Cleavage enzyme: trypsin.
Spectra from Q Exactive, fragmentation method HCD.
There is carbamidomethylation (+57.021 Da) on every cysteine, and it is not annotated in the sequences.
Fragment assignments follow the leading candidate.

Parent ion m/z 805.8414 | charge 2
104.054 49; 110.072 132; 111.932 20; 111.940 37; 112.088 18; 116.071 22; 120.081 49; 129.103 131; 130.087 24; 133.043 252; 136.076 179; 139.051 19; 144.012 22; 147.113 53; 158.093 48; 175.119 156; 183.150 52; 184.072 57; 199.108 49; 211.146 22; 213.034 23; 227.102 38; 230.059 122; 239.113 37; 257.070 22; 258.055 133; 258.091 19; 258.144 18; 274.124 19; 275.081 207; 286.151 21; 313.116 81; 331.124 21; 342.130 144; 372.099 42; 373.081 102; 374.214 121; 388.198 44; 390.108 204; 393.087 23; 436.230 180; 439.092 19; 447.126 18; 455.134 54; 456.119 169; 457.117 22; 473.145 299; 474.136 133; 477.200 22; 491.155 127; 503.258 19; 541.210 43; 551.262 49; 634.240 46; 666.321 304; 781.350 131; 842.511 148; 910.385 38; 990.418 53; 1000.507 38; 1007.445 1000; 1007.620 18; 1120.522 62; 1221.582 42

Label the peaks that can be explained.
y1 (175.119), y3 (374.214), y4 (503.258), y5 (666.321), y6 (781.350), y7 (910.385), y8 (1007.445), y9 (1120.522), y10 (1221.582), b2 (275.081), b3 (390.108), b4 (491.155), y1-NH3 (158.093), y2-NH3 (286.151), y8-NH3 (990.418), b2-H2O (257.070), b2-NH3 (258.055), b3-H2O (372.099), b3-NH3 (373.081), b4-H2O (473.145), b4-NH3 (474.136), a1 (133.043), internal-IP-CO (183.150), internal-PE-CO (199.108), internal-IP (211.146), internal-PE (227.102), internal-NDT-H2O (313.116), internal-NDT (331.124), internal-PED (342.130), internal-PEDYE (634.240), imm R-NH3 (112.088), imm Y (136.076)

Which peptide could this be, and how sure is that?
{"CNDTIPEDYEAQR": "high"}

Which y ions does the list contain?
y1, y3, y4, y5, y6, y7, y8, y9 and y10.